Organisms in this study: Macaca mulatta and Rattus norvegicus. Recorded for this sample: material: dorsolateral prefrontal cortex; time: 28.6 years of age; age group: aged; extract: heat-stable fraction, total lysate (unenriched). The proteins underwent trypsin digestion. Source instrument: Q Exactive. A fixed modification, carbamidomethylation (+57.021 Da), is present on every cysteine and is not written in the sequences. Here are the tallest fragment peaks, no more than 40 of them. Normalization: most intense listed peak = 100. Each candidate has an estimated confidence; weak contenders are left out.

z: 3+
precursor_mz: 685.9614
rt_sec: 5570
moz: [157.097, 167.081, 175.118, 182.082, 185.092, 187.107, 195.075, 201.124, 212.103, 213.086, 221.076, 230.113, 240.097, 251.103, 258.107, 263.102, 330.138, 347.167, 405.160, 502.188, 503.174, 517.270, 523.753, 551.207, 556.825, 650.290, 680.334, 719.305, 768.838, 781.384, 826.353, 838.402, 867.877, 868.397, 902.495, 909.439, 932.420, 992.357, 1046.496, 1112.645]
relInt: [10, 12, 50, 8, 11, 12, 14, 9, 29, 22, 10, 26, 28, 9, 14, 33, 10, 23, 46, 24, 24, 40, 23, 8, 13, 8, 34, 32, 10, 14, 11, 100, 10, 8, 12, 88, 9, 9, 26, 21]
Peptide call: QEFDVM[+15.9949]EDHAGTYGLGDR (confident)
Modifications: oxidation on M6 | Molecular formula: C86H126N24O33S | Monoisotopic mass: 2054.8640 Da | Explained intensity: 69%
Identified fragments: 838.402 is y8, 909.439 is y9, 175.118 is y1, 517.270 is y5, 680.334 is y6, 263.102 is int. FD, 719.305 is y13(2+), 240.097 is b2-H2O, 230.113 is a2, 1046.496 is y10, 503.174 is b4-NH3, 502.188 is b4-H2O, 347.167 is y3, 523.753 is y10(2+), 258.107 is b2, 781.384 is y7, 826.353 is y15(2+), 768.838 is y14(2+), 330.138 is y3-NH3, 992.357 is b8-H2O